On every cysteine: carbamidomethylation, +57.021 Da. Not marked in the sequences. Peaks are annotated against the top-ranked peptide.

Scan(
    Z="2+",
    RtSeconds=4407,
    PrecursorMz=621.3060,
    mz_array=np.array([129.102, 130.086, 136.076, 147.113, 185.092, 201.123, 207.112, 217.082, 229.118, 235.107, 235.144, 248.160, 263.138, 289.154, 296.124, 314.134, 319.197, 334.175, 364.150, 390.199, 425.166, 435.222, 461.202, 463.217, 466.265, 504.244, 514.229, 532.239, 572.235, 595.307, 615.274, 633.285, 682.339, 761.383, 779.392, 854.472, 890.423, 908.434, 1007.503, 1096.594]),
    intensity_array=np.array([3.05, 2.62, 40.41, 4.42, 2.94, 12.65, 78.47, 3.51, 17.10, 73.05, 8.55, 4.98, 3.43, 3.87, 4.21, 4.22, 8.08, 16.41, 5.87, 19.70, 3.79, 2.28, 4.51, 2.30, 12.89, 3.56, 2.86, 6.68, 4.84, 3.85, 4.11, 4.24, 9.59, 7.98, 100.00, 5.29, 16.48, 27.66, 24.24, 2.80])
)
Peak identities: 147.113 y1 +K, 248.160 y2 +T, 319.197 y3 +A, 466.265 y4 +F, 595.307 y5 +E, 682.339 y6 +S, 779.392 y7 +P, 390.199 y7^2, 1007.503 y9 +ID, 235.107 b2 +AY, 463.217 b4 +ID, 129.102 y1-H2O, 130.086 y1-NH3, 289.154 y5-H2O^2, 761.383 y7-H2O, 207.112 a2, 435.222 a4, 185.092 int. PS, 201.123 int. ID-CO, 217.082 int. SE, 229.118 int. ID, 296.124 int. PSE-H2O, 314.134 int. PSE, 364.150 int. SEF, 461.202 int. PSEF, 532.239 int. PSEFA, 633.285 int. PSEFAT, 136.076 Imm-Y
Proposed peptide: AYIDPSEFATK - almost certain
Modified residues: none
Molecular formula: C57H84N12O19
Calculated monoisotopic mass: 1240.5976 Da
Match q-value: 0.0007
Order not fixed by the main ion series: A1-Y2, I3-D4

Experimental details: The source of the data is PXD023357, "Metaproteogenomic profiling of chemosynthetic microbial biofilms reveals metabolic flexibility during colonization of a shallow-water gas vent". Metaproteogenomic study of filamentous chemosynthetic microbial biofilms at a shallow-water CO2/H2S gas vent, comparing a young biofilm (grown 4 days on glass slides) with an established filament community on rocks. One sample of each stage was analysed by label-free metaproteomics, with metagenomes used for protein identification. Conditions of this sample: organism: microbial mat metagenome (Epsilon- and Gammaproteobacteria); material: filamentous microbial biofilm; setting: shallow-water marine gas vent, about 3 m depth; extract: total protein, Laemmli buffer and urea, in-gel trypsin digest; method: label-free nanoLC-MS/MS, C18, Q Exactive HF, data-dependent acquisition. enzyme=trypsin.